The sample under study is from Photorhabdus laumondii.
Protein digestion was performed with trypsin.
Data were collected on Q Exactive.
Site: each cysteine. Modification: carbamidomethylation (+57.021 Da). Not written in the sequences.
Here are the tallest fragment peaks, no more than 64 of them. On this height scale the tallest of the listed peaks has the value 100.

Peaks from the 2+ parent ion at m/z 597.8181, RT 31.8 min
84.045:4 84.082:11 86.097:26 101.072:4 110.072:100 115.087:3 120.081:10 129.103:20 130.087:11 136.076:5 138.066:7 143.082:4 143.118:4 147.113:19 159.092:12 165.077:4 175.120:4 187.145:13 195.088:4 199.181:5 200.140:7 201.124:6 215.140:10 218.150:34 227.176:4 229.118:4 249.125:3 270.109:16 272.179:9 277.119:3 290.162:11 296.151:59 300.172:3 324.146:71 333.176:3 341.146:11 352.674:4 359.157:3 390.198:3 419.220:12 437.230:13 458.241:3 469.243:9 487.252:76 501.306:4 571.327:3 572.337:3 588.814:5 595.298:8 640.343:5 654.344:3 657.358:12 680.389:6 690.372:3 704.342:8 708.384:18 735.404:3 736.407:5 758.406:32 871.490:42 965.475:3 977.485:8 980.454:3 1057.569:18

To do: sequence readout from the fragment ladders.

Charge 2+ and m/z 597.8181 put the neutral mass of the precursor at 1193.622 Da.

y ions in order from the C-terminus, measured from water plus a proton (19.018):
y1 147.113: +128.095 = K
y2 218.150: +71.037 = A
y3 333.176: +115.026 = D
y4 390.198: +57.022 = G
y5 487.252: +97.054 = P
y7 657.358: +170.106 = possibly A + V, or G + L/I
y8 758.406: +101.048 = T
y9 871.490: +113.084 = L/I
y10 1057.569: +186.079 = W
From the final y ion to the whole peptide (MH+): 137.06 = H

The b ions, taken from the N-terminus, build up from a proton (1.007):
b2 324.146: +323.139 = possibly H + W
b3 437.230: +113.084 = L/I
b5 595.298: +158.068 = possibly A + S, or G + T
b6 708.384: +113.086 = L/I
b 977.485: +269.101 = an unread stretch
Interval from the last b ion to the full peptide (MH+ less H2O): 199.13 = possibly A + K

The complement of y 657.358 lies 57.02 from b 595.298: G

The match is the peptide HWITGLPGDAK. Its calculated mass is 1193.619 Da. Caveat: nothing in these steps tells L from I.

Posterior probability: 0.99
Annotated peaks:
147.113  y1
218.150  y2
333.176  y3
390.198  y4
487.252  y5
657.358  y7
758.406  y8
871.490  y9
1057.569  y10
324.146  b2
437.230  b3
595.298  b5
708.384  b6
977.485  b9
129.103  y1-H2O
130.087  y1-NH3
200.140  y2-H2O
201.124  y2-NH3
469.243  y5-H2O
419.220  b3-H2O
690.372  b6-H2O
296.151  a2
680.389  a6
588.814  parent-H2O(2+)
187.145  int IT-CO
215.140  int IT
270.109  int PGD
272.179  int WI-CO
300.172  int WI
341.146  int PGDA
458.241  int WITG
84.082  imm K-NH3
86.097  imm L/I
110.072  imm H
159.092  imm W